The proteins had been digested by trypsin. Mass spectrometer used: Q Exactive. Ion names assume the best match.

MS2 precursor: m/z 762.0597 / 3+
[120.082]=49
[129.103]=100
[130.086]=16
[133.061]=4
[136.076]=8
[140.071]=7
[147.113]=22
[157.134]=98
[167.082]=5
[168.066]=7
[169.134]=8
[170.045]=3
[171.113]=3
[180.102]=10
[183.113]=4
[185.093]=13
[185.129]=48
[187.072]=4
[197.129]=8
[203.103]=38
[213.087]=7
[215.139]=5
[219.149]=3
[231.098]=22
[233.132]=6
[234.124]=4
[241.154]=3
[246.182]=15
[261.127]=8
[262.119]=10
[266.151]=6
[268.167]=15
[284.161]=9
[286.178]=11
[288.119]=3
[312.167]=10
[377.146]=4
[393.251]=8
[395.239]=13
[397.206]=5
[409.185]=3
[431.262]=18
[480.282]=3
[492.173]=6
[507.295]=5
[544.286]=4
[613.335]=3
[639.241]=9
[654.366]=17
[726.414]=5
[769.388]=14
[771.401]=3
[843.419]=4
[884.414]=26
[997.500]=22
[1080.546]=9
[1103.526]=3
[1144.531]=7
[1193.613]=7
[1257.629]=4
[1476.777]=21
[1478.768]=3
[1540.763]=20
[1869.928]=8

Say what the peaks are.
y1 at 147.113 | y2 at 246.182 | y3 at 393.251 | y3^2+ at 197.129 | y4 at 507.295 | y5 at 654.366 | y6 at 769.388 | y7 at 884.414 | y8 at 997.500 | y9 at 1144.531 | y10 at 1257.629 | y13 at 1540.763 | y17 at 1869.928 | b2 at 185.129 | b3 at 286.178 | y1-H2O at 129.103 | y1-NH3 at 130.086 | y9-CH4SO at 1080.546 | y13-CH4SO at 1476.777 | b3-H2O at 268.167 | b4-H2O at 397.206 | a2 at 157.134 | internal PS-H2O at 167.082 | internal PS at 185.093 | internal EG at 187.072 | internal TE-CO at 203.103 | internal TE-H2O at 213.087 | internal LT at 215.139 | internal TE at 231.098 | internal LM[Oxidation]-CO at 233.132 | internal FN-CO at 234.124 | internal LM[Oxidation] at 261.127 | internal FN at 262.119 | internal PSV-H2O at 266.151 | internal PSV at 284.161 | internal TEG at 288.119 | internal DFN at 377.146 | internal FNF at 409.185 | internal DDFN at 492.173 | imm. F at 120.082

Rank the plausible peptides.
ALTEGGSKPSVLM[Oxidation]IDDFNFVK (high)

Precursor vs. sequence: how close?
The calculated m/z equals 762.0558; accordingly, the error equals +5.1 ppm.

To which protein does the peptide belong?
Uncharacterized protein (FUT82_09835, A0A0B7GVI6, Treponema phagedenis), residues 121 to 141.

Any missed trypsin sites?
Missed sites: 0.